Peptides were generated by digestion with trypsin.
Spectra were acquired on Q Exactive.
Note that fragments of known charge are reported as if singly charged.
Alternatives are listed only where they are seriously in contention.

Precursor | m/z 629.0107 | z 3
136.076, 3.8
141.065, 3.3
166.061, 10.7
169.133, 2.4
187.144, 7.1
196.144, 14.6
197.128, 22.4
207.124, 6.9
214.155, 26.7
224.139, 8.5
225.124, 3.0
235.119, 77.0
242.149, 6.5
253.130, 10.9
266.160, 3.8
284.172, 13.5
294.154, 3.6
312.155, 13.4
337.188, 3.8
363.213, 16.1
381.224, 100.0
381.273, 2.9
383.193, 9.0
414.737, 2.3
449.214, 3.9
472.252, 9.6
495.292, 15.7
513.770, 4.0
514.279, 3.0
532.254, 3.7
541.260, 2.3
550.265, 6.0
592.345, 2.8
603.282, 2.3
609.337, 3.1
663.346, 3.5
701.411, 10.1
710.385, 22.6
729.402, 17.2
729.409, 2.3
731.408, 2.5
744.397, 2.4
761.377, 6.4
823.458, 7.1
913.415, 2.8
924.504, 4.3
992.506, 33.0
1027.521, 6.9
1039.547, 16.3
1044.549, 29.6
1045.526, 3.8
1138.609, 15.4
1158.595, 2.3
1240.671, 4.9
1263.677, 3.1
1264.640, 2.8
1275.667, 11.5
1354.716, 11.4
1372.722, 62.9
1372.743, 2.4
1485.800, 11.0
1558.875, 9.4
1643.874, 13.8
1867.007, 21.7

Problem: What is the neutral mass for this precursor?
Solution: With 1.00728 as the proton mass, (m/z − 1.00728) × 3 = 1884.010 Da.

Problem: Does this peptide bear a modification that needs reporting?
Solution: Modifications to report: none.

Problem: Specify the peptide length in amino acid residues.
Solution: Residues: 17.

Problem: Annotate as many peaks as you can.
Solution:
  207.124 internal PH-CO
  214.155 a2+
  224.139 b2-H2O+
  225.124 b2-NH3+
  235.119 internal PH
  242.149 b2+
  266.160 y2-H2O+
  284.172 y2+
  312.155 b3-NH3+
  363.213 y3-H2O+
  381.224 y3+
  383.193 b4-NH3+
  414.737 b8-H2O++
  449.214 internal PHVD
  472.252 b9-H2O++
  495.292 b5-H2O+
  550.265 internal PHVDT
  592.345 b6-H2O+
  609.337 y5+
  663.346 internal PHVDTI
  710.385 y6+
  729.402 b7-H2O+
  744.397 b14-NH3++
  823.458 y7+
  924.504 y8+
  1039.547 y9+
  1044.549 b10-H2O+
  1045.526 b10-NH3+
  1138.609 y10+
  1275.667 y11+
  1354.716 y12-H2O+
  1372.722 y12+
  1372.743 b13-NH3+
  1485.800 y13+
  1643.874 y15+

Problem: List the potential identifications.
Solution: QLSAIPHVDTITIDPHK [99%]

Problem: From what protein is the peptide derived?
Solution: Uncharacterized protein (NEMVEDRAFT_v1g70058, A7S7J4), residues 421 to 437 (not unique: other genes encoding it, 2).

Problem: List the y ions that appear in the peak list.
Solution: y2, y3, y5, y6, y7, y8, y9, y10, y11, y12, y13 and y15.